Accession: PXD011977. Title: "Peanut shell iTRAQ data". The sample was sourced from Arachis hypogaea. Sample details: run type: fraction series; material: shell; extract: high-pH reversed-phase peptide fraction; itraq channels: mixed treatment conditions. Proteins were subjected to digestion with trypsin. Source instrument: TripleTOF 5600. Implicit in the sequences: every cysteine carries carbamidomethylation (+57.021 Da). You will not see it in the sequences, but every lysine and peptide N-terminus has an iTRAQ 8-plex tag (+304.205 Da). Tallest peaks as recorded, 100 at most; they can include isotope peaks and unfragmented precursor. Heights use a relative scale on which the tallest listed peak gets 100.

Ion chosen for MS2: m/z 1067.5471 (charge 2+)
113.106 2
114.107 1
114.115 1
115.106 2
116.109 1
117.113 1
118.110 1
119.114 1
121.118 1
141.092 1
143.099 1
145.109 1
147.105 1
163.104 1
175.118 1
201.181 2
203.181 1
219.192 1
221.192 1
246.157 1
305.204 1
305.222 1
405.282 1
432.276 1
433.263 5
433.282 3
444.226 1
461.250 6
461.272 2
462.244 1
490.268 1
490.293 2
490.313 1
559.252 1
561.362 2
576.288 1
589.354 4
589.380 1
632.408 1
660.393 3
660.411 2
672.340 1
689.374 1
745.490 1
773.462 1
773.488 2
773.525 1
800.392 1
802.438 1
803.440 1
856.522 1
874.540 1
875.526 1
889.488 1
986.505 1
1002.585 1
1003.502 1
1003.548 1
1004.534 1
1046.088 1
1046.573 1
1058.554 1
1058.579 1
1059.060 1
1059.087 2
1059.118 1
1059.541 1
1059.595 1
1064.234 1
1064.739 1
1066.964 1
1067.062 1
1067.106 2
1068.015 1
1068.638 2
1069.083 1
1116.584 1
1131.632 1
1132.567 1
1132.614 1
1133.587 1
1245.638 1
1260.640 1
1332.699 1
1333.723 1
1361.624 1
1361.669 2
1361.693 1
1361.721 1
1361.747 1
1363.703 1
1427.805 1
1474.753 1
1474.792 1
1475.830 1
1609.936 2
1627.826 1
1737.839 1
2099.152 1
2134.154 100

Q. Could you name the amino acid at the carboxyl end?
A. That is arginine (R).

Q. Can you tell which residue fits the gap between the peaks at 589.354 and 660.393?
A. Taking the difference yields 71.039, in agreement with alanine (A), residue mass 71.037.

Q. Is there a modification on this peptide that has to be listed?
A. Negative.

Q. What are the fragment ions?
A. y(1) at 175.118 | y(2) at 246.157 | y(4) at 461.250 | y(7) at 802.438 | y(8) at 889.488 | y(9) at 1003.502 | y(10) at 1132.567 | y(11) at 1260.640 | y(12) at 1361.669 | y(13) at 1474.753 | b(1) at 433.263 | b(2) at 490.293 | b(3) at 589.354 | b(4) at 660.393 | b(5) at 773.488 | b(6) at 874.540 | b(7) at 1002.585 | b(8) at 1131.632 | b(10) at 1332.699 | y(4)-NH3 at 444.226 | y(5)-NH3 at 559.252 | y(6)-NH3 at 672.340 | y(9)-NH3 at 986.505 | y(15)-NH3 at 1627.826 | b(6)-H2O at 856.522 | b(11)-H2O at 1427.805 | a(1) at 405.282 | a(3) at 561.362 | a(4) at 632.408 | a(5) at 745.490 | precursor-H2O^2+ at 1058.579 | precursor at 2134.154 | reporter ion at 113.106 | reporter ion at 114.107 | reporter ion at 114.115 | reporter ion at 115.106 | reporter ion at 116.109 | reporter ion at 117.113 | reporter ion at 118.110 | reporter ion at 119.114 | reporter ion at 121.118 | precursor-H2O^2+ iso1 at 1059.087 | precursor-H2O^2+ iso2 at 1059.595

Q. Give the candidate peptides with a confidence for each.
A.
#1 QGVAITQENSLLDNTAR - 99%

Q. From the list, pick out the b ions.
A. b1, b2, b3, b4, b5, b6, b7, b8 and b10.

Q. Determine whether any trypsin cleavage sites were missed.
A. No.